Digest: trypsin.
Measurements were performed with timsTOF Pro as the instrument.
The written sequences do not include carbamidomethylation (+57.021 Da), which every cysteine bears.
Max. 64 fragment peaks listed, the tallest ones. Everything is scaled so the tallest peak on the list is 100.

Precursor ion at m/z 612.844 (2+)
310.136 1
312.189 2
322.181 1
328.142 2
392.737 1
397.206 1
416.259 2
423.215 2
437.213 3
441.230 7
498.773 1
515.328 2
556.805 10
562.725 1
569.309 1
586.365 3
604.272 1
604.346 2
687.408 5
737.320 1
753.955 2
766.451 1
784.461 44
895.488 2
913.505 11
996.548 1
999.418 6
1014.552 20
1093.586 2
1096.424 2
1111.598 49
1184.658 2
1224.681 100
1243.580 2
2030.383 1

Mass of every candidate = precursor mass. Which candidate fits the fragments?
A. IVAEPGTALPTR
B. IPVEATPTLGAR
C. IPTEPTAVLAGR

Pick C, IPTEPTAVLAGR.

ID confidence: near certain, 99%
Fragment assignments:
1224.681	prec
1111.598	y11
784.461	y8
1014.552	y10
913.505	y9
441.230	b4
687.408	y7
586.365	y6
515.328	y5
423.215	b4-H2O
1093.586	y11-H2O
416.259	y4
895.488	y9-H2O
312.189	b3
766.451	y8-H2O
996.548	y10-H2O
392.737	y8++
498.773	y10-H2O++